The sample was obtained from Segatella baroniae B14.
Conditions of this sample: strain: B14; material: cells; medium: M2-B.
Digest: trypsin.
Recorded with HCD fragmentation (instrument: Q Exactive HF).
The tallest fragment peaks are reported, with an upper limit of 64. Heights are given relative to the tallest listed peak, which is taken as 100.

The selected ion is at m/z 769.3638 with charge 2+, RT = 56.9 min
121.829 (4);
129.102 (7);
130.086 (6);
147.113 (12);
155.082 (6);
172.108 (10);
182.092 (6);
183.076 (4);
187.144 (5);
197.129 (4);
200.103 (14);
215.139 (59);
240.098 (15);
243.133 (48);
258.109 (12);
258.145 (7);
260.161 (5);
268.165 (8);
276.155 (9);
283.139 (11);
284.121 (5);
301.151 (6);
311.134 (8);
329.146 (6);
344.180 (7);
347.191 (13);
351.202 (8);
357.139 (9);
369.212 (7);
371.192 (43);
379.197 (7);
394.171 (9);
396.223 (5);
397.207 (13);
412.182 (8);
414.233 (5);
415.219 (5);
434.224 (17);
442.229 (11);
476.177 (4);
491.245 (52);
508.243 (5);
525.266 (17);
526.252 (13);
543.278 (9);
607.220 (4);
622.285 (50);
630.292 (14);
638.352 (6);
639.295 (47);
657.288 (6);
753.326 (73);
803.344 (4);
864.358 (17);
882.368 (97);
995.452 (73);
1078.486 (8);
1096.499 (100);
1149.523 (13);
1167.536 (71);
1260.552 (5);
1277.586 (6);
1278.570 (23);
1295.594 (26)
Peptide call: LEQATLEMMGSAEK 0.99
Elemental formula: C63H108N16O24S2 | Calculated monoisotopic mass: 1536.7164 Da | Mass error: -2.2 ppm | Explained intensity: 87% | Cleavages seen: 12 of 13 | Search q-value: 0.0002 | Taxon: Segatella baroniae | Precursor neutral mass: 1536.713 Da | Residues the ladder does not order: L1-E2
Interpreted peaks:
  129.102 y1-H2O
  130.086 y1-NH3
  147.113 y1
  172.108 QA-CO internal
  200.103 QA internal
  215.139 a2
  240.098 EQ-H2O internal
  243.133 b2
  258.109 EQ internal
  258.145 y2-H2O
  276.155 y2
  283.139 QAT-H2O internal
  301.151 QAT internal
  311.134 EQA-H2O internal
  329.146 EQA internal
  344.180 TLE internal
  347.191 y3
  371.192 b3
  414.233 a4
  415.219 ATLE internal
  434.224 y4
  442.229 b4
  491.245 y5
  525.266 b5-H2O
  526.252 b5-NH3
  543.278 b5
  622.285 y6
  638.352 b6-H2O
  639.295 y12-H2O++
  753.326 y7
  864.358 y8-H2O
  882.368 y8
  995.452 y9
  1078.486 y10-H2O
  1096.499 y10
  1149.523 y11-H2O
  1167.536 y11
  1277.586 y12-H2O
  1278.570 y12-NH3
  1295.594 y12